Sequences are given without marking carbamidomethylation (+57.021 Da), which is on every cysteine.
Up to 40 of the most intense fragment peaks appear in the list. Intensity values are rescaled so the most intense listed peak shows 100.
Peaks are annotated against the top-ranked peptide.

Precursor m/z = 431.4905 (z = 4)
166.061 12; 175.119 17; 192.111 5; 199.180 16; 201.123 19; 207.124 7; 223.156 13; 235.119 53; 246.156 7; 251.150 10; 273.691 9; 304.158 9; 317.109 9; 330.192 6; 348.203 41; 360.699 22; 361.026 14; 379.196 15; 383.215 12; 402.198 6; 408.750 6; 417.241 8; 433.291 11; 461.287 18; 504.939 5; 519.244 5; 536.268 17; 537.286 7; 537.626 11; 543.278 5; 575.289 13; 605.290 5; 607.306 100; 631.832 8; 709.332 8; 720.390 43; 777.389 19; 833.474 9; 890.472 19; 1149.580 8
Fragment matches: y1 at 175.119, y3++ at 192.111, PH-CO internal at 207.124, HI-CO internal at 223.156, PH internal at 235.119, y2 at 246.156, HI internal at 251.150, y5++ at 304.158, GGSD internal at 317.109, b3-H2O at 330.192, b3 at 348.203, y6++ at 360.699, y3 at 383.215, y7++ at 417.241, a4 at 433.291, b4 at 461.287, y14+++ at 504.939, y4-NH3 at 519.244, y4 at 536.268, y15+++ at 537.286, y11++ at 575.289, y5 at 607.306, y12++ at 631.832, y6 at 720.390, y7 at 833.474, b9 at 890.472, y11 at 1149.580
Hits:
- LPHIIGGSDLIAH(ox)HAR	highly likely
Mods: oxidation on H13 | Theoretical neutral mass: 1721.9325 Da | Matched intensity: 77% | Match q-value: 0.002 | Protein: Nibrin (NBN, O60934) | Taxon: Homo sapiens

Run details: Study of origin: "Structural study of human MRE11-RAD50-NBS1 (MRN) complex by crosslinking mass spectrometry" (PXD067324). The sample analysed here came from Homo sapiens. Conditions of this sample: material: purified recombinant MRN complex with ATM and DNA; strain: Expi293F (expression host); treatment: BS3 crosslinking with 80 bp dsDNA, ATP and ATM; extract: in-gel trypsin digest. Cleavage enzyme: trypsin. The experiment used Orbitrap Exploris 480 as its mass spectrometer. Fragments with a clear isotope pattern were recalculated as singly charged ions.